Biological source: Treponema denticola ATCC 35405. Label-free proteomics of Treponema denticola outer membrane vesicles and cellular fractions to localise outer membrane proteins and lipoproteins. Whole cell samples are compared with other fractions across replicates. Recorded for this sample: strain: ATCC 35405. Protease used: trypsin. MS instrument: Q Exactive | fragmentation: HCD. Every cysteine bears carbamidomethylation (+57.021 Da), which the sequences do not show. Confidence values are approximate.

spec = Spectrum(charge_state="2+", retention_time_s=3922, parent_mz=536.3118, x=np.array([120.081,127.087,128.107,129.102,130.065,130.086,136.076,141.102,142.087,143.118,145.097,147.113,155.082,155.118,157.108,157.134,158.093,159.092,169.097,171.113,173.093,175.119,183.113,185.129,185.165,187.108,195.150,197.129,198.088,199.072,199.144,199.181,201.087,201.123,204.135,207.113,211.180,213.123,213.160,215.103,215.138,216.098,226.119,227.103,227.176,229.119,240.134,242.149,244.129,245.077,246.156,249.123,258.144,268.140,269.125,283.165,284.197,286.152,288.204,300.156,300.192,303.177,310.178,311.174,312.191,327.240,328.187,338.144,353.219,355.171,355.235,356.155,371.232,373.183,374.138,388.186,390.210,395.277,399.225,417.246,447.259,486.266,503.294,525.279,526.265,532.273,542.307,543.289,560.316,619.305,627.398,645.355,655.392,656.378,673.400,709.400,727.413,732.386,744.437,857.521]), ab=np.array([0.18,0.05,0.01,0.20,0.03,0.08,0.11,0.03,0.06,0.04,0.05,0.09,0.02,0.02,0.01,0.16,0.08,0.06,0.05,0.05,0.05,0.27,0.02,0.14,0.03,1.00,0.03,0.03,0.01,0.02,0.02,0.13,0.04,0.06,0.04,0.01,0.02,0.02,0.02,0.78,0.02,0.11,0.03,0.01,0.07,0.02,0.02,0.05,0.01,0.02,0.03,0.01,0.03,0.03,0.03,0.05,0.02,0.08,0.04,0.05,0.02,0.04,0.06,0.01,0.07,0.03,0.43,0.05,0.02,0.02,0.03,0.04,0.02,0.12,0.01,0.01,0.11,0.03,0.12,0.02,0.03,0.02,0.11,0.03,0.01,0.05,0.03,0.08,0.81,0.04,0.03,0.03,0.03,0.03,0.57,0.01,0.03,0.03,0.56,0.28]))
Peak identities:
175.119 y1 +R
303.177 y2 +Q
390.210 y3 +S
503.294 y4 +L
560.316 y5 +G
673.400 y6 +I
744.437 y7 +A
857.521 y8 +L
215.103 b2 +DV
328.187 b3 +L
399.225 b4 +A
157.108 y1-H2O
158.093 y1-NH3
286.152 y2-NH3
373.183 y3-NH3
486.266 y4-NH3
542.307 y5-H2O
543.289 y5-NH3
655.392 y6-H2O
656.378 y6-NH3
727.413 y7-NH3
310.178 b3-H2O
187.108 a2
300.192 a3
371.232 a4
143.118 int IG-CO
157.134 int LA-CO
171.113 int IG
183.113 int LS-H2O
185.129 int LA
185.165 int VL-CO
198.088 int SQ-H2O
201.123 int LS
213.160 int VL
216.098 int SQ
240.134 int GLS-H2O
242.149 int AIG
258.144 int GLS
284.197 int VLA
355.235 int LAIG
Leading candidate: DVLAIGLSQR (0.99)
Molecular formula: C46H82N14O15; From protein: Arginine deiminase (arcA, Q73QJ2); Protein's organism: Treponema denticola